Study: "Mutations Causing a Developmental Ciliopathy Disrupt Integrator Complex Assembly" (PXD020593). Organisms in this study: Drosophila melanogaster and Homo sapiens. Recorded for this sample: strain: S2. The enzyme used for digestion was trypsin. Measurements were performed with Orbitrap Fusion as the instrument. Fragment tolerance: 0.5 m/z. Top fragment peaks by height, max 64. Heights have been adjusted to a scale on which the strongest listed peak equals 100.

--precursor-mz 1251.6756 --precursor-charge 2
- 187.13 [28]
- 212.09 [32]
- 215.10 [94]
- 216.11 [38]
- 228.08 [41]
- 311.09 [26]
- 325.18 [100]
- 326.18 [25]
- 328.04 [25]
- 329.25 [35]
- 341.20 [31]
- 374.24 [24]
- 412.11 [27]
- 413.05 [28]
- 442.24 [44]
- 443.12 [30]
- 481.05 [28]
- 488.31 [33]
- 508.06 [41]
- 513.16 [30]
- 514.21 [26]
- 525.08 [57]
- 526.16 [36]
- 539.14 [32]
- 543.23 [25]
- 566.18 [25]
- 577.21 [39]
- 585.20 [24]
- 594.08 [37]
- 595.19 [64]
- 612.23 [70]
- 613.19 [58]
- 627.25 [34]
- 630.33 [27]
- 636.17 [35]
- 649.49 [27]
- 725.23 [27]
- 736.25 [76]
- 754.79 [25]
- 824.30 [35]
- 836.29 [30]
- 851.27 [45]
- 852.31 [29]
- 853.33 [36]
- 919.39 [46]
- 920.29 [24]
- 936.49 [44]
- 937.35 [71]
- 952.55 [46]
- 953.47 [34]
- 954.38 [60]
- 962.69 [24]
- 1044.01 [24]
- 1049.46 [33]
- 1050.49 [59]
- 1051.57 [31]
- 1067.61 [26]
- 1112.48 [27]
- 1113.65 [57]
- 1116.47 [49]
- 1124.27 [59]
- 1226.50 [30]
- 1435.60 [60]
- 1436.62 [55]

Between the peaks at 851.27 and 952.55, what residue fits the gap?
The spacing comes out at 101.28. That corresponds to threonine (T), residue mass 101.05.

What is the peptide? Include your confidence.
- TLLNTSPNLLPITTATDTFNNLK, 99%

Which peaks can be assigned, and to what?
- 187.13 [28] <a2>
- 212.09 [32] <?>
- 215.10 [94] <b2>
- 216.11 [38] <?>
- 228.08 [41] <?>
- 311.09 [26] <b3-NH3>
- 325.18 [100] <?>
- 326.18 [25] <?>
- 328.04 [25] <b3>
- 329.25 [35] <?>
- 341.20 [31] <?>
- 374.24 [24] <y3>
- 412.11 [27] <?>
- 413.05 [28] <?>
- 442.24 [44] <b4>
- 443.12 [30] <?>
- 481.05 [28] <?>
- 488.31 [33] <y4>
- 508.06 [41] <?>
- 513.16 [30] <?>
- 514.21 [26] <?>
- 525.08 [57] <b5-H2O>
- 526.16 [36] <?>
- 539.14 [32] <?>
- 543.23 [25] <b5>
- 566.18 [25] <?>
- 577.21 [39] <?>
- 585.20 [24] <?>
- 594.08 [37] <?>
- 595.19 [64] <?>
- 612.23 [70] <b6-H2O>
- 613.19 [58] <?>
- 627.25 [34] <?>
- 630.33 [27] <b6>
- 636.17 [35] <?>
- 649.49 [27] <?>
- 725.23 [27] <?>
- 736.25 [76] <y6>
- 754.79 [25] <?>
- 824.30 [35] <b8-NH3>
- 836.29 [30] <?>
- 851.27 [45] <y7>
- 852.31 [29] <y7 isotope>
- 853.33 [36] <?>
- 919.39 [46] <?>
- 920.29 [24] <?>
- 936.49 [44] <b9-H2O>
- 937.35 [71] <b9-NH3 or y17 2+>
- 952.55 [46] <y8>
- 953.47 [34] <y8 isotope>
- 954.38 [60] <b9>
- 962.69 [24] <?>
- 1044.01 [24] <?>
- 1049.46 [33] <b10-H2O>
- 1050.49 [59] <b10-NH3>
- 1051.57 [31] <b10-NH3 isotope>
- 1067.61 [26] <b10>
- 1112.48 [27] <?>
- 1113.65 [57] <?>
- 1116.47 [49] <?>
- 1124.27 [59] <y10>
- 1226.50 [30] <?>
- 1435.60 [60] <y13>
- 1436.62 [55] <y13 isotope>

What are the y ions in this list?
y3, y4, y6, y7, y8, y10 and y13.

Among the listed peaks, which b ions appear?
b2, b3, b4, b5, b6, b9 and b10.